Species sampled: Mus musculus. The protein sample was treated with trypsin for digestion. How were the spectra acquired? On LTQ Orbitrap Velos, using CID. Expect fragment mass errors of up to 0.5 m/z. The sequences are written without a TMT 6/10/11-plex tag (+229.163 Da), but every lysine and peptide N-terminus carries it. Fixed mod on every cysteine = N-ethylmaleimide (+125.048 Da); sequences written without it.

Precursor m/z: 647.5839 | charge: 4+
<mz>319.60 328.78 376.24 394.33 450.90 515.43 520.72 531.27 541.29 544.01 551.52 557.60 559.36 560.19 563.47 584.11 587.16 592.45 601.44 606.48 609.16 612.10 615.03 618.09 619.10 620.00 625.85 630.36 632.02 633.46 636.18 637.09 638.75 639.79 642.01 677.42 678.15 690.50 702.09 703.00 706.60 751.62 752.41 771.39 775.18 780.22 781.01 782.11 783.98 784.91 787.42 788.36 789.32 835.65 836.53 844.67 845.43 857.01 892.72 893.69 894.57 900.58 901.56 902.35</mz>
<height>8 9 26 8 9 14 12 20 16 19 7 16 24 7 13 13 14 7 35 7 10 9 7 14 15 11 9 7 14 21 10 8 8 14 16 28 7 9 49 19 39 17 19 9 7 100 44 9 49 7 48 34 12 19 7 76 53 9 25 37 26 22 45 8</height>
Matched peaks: 551.52 -> y7++ | 702.09 -> y10++ +DDA | 751.62 -> y11++ +V | 780.22 -> y12++ +G | 844.67 -> y13++ +E | 601.44 -> y14+++ +I | 559.36 -> b4 | 787.42 -> b6 +PM | 900.58 -> b7 +I | 541.29 -> b4-H2O | 642.01 -> b11-H2O++ | 560.19 -> b4 M+1
Assignment: QGGSPMIEGVDDAKEMAHTR [high, 99%]
PTMs: only the fixed ones
Chemical formula: C102[13C]8H181N29[15N]2O36S2
Calculated monoisotopic mass: 2586.2936 Da
Precursor mass error: +5.0 ppm
Backbone bonds with an ion: 7 of 19
Protein: Unconventional myosin-Va (Myo5a, Q99104)
Protein positions: 290-309